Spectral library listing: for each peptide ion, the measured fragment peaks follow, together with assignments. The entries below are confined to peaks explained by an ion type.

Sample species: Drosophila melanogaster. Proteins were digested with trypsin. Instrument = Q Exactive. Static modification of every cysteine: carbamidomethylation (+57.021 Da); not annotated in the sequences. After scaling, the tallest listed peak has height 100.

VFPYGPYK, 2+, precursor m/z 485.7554
120.08	100	imm. F
127.09	3	int GP-CO
129.10	11	y1-H2O
130.09	5	y1-NH3
136.08	11	imm. Y
147.11	11	y1
155.08	2	int GP
219.15	63	a2
233.13	15	int PY-CO
247.14	14	b2
261.12	4	int PY
310.17	4	y2
318.14	6	int PYG
362.69	16	y6++
407.23	14	y3
415.20	3	int PYGP
464.25	33	y4
578.26	5	int PYGPY
627.31	13	y5
661.34	4	b6
724.37	72	y6
Probability: 99%

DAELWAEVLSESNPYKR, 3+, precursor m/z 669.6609
102.05	31	imm. E
136.08	38	imm. Y
159.08	81	a2
159.09	55	imm. W
175.12	31	y1
187.07	100	b2
201.09	14	int AE
300.16	12	int AEV
316.11	68	b3
387.17	16	int WAE
429.20	16	b4
490.75	14	y8++
661.34	24	y11++
696.86	58	y12++
764.41	15	y6
789.89	89	y13++
846.43	54	y14++
980.49	76	y8
1093.56	61	y9
1321.68	16	y11
Probability: 90%

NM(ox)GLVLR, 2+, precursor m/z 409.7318
158.09	12	y1-NH3
175.12	91	y1
198.09	16	b2-CH4SO
262.09	31	b2
271.18	26	y2-NH3
288.20	91	y2
387.27	77	y3
500.36	46	y4
557.38	100	y5
Probability: 99%

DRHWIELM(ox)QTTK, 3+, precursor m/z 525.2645
110.07	32	imm. H
129.10	96	y1-H2O
130.09	9	y1-NH3
147.11	16	y1
159.09	71	imm. W
230.15	5	y2-H2O
248.16	24	y2
255.11	5	b2-NH3
272.14	15	b2
349.21	4	y3
391.19	5	b3-H2O
392.16	4	b3-NH3
409.19	66	b3
459.25	3	y4-H2O
460.24	4	y4-NH3
475.74	3	b7++
595.27	100	b4
624.30	11	y5
673.38	12	y6-CH4SO
680.36	45	a5
708.36	14	b5
737.38	11	y6
802.43	28	y7-CH4SO
837.39	55	b6
866.42	22	y7
Probability: 99%

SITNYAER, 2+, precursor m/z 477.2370
136.08	6	imm. Y
173.13	100	a2
175.12	21	y1
201.12	50	b2
287.13	4	y2-NH3
398.20	4	b4-H2O
538.27	6	y4
652.30	7	y5
753.35	49	y6
Probability: 95%